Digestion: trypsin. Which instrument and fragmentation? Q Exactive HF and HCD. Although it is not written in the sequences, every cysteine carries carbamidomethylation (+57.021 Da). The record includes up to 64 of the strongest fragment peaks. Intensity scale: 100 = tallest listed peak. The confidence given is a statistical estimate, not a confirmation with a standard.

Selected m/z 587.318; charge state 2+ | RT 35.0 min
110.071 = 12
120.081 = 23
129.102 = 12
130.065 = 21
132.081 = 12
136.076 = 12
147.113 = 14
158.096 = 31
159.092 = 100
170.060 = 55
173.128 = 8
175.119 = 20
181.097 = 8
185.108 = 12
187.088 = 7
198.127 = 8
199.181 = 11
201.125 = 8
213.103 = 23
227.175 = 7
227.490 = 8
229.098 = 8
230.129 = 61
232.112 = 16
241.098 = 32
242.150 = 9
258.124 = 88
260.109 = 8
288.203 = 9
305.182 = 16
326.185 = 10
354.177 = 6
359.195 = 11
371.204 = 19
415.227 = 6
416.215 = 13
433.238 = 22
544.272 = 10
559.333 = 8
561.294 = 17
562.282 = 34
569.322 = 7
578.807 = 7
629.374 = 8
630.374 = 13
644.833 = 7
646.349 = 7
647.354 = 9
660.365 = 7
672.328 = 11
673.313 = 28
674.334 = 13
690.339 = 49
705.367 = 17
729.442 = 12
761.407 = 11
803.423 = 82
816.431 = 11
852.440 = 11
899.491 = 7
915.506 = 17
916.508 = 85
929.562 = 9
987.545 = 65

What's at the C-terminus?
It is lysine (K).

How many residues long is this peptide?
Residue count: 10.

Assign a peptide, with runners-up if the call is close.
WALLQEQGTK (99%)

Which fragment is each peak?
y1: 147.113
y3: 305.182
y4: 433.238
y5: 562.282
y6: 690.339
y7: 803.423
y8: 916.508
y9: 987.545
b2: 258.124
b3: 371.204
y1-18: 129.102
y4-18: 415.227
y4-17: 416.215
y5-18: 544.272
y6-18: 672.328
y6-17: 673.313
y8-17: 899.491
a2: 230.129
parent-17(2+): 578.807
internal-LL-28: 199.181
internal-LL: 227.175
internal-LQ: 242.150
imm(W): 159.092